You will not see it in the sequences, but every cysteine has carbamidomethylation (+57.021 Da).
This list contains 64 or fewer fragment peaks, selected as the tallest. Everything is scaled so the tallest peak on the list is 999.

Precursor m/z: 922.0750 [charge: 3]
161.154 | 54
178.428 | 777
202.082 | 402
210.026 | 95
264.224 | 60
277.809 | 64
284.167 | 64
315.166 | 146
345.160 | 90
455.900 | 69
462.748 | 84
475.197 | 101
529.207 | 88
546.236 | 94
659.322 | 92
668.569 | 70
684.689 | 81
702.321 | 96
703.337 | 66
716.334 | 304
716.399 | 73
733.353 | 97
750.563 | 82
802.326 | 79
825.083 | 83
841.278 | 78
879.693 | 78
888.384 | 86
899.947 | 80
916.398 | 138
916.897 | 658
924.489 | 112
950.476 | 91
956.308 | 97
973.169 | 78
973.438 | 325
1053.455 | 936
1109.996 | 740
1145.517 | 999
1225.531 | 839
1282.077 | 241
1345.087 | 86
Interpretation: SNLCALCIGDEQGENKCVPNSNER (probable, 90%)
Modifications: only the fixed ones
Molecular formula: C108H178N36O43S3
Theoretical neutral mass: 2763.2011 Da
Matched intensity: 72%
Backbone bonds with an ion: 10 of 23
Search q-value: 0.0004
Precursor neutral mass: 2763.203 Da
Residues whose order the peaks leave open: S1-N2, D10-Q12, G13-V18, P19-R24
Identified fragments: 716.334 y6; 702.321 y12^2; 888.384 y15^2; 916.897 y16^2; 973.438 y17^2; 1053.455 y18^2; 1109.996 y19^2; 1145.517 y20^2; 1225.531 y21^2; 1282.077 y22^2; 202.082 b2; 315.166 b3; 475.197 b4; 546.236 b5; 659.322 b6; 529.207 b5-NH3; 802.326 b7-NH3; 916.398 precursor-NH3^3; 345.160 internal-LCA

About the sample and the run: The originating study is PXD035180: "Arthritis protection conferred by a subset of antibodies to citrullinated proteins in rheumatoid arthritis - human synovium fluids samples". Biological source: Homo sapiens. Digestion protease: trypsin. Acquisition: HCD on Orbitrap Fusion Lumos.